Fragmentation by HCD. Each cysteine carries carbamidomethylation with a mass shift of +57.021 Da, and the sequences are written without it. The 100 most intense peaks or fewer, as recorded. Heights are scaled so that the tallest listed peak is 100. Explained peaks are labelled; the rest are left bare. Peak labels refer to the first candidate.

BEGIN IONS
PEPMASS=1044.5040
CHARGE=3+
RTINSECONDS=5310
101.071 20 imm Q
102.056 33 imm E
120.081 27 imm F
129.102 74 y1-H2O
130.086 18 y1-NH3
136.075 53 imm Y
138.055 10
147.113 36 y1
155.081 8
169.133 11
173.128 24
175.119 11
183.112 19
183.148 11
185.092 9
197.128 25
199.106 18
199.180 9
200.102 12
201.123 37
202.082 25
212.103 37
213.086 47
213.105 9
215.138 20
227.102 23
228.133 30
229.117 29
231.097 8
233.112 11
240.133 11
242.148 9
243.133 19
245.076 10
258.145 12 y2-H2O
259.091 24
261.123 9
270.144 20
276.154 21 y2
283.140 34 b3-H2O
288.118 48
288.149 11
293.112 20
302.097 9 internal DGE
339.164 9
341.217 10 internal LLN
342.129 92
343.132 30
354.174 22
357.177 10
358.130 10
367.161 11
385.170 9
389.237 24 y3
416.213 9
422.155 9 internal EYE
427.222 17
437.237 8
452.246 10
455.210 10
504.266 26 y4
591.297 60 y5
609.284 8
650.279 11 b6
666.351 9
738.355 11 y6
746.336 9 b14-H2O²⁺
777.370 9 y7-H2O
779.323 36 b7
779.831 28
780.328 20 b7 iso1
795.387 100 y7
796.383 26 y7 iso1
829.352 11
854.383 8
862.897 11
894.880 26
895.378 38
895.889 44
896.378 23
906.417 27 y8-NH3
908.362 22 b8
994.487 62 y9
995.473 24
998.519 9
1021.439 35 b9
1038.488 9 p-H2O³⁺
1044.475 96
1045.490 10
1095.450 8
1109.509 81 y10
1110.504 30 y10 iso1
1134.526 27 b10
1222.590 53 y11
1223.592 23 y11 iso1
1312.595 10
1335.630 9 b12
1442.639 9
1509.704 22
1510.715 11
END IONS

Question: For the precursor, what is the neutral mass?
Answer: (m/z − 1.00728) × 3 = 3130.490 Da.

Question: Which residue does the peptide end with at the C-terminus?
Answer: K (lysine).

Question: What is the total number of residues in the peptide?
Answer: 29 residues long.

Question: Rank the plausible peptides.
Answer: GKDGEYEELLNSSSISSLLDAQGFSDLEK, confident